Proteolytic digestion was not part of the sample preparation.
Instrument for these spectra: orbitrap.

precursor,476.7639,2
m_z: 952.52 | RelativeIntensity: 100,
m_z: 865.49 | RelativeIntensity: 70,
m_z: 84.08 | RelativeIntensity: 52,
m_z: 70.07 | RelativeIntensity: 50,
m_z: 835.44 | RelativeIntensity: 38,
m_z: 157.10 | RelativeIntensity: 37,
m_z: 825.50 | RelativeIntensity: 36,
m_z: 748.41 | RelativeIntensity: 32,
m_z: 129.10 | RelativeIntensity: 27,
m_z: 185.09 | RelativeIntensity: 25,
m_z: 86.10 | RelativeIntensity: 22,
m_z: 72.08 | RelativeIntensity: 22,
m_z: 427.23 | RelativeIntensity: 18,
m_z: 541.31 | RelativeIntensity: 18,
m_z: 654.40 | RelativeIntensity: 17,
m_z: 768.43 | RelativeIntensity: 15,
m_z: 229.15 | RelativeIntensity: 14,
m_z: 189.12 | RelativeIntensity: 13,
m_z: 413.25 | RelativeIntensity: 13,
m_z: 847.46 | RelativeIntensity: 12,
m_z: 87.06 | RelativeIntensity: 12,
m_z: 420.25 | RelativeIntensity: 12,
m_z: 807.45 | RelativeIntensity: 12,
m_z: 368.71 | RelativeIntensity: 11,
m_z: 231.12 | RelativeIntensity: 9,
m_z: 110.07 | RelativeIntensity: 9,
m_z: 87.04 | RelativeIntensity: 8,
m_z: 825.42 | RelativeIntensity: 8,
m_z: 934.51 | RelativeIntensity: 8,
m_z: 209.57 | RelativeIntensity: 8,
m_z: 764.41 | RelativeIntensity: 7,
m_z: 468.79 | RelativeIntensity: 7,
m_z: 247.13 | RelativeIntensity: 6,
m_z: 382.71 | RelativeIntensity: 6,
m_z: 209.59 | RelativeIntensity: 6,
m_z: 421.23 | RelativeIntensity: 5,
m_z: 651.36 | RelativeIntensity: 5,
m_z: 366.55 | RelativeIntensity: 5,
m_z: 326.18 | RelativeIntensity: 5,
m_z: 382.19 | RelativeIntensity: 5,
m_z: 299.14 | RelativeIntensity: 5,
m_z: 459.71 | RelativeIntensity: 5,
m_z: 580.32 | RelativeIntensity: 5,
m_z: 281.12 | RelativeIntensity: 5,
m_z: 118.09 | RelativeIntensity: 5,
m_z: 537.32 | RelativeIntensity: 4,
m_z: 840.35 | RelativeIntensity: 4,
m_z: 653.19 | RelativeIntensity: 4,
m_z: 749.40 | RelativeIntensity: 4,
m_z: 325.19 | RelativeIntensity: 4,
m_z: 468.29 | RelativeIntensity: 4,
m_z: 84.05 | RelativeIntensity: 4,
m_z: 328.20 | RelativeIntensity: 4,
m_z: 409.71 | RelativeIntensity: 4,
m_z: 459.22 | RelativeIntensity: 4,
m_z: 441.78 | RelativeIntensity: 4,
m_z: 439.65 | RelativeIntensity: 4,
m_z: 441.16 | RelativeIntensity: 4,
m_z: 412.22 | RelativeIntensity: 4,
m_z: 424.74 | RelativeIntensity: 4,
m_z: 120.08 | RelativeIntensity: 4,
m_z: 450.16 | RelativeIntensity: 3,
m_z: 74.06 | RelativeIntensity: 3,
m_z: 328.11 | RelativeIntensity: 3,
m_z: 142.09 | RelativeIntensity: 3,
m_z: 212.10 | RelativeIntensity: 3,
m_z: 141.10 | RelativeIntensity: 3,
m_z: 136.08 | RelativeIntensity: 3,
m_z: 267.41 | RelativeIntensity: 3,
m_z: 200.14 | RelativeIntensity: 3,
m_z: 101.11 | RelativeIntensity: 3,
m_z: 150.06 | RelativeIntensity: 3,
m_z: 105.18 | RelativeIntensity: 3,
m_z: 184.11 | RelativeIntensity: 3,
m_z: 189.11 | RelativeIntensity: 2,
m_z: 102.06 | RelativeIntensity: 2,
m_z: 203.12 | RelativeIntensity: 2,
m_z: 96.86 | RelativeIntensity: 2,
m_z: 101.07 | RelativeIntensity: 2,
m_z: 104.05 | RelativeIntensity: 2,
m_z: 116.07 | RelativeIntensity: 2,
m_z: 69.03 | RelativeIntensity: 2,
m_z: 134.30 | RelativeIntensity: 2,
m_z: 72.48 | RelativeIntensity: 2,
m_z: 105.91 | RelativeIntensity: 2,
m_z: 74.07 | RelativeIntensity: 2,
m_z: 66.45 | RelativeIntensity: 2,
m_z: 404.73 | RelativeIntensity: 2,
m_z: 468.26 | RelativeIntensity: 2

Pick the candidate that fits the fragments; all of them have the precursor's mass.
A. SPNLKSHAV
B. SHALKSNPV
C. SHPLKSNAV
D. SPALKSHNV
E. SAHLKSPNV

A, namely SPNLKSHAV. A count of matched b and y ions gives 13 for A, 4 for B, 6 for C, 5 for D and 4 for E.

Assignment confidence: 99%
Matched peaks: y1 118.09; y2 189.12; y3 326.18; y5 541.31; y6 654.40; y7 768.43; y8 865.49; b2 185.09; b3 299.14; b4 412.22; b7 764.41; b7++ 382.71; b8 835.44; y8-NH3++ 424.74; b3-H2O 281.12; b8-NH3++ 409.71; a2 157.10; a8 807.45; precursor-NH3++ 468.26; precursor 952.52; int PN-CO 184.11; int PN 212.10; imm(P) 70.07; imm(V) 72.08; imm(K-NH3) 84.08; imm(L/I) 86.10; imm(N) 87.06; imm(K) 101.11; imm(H) 110.07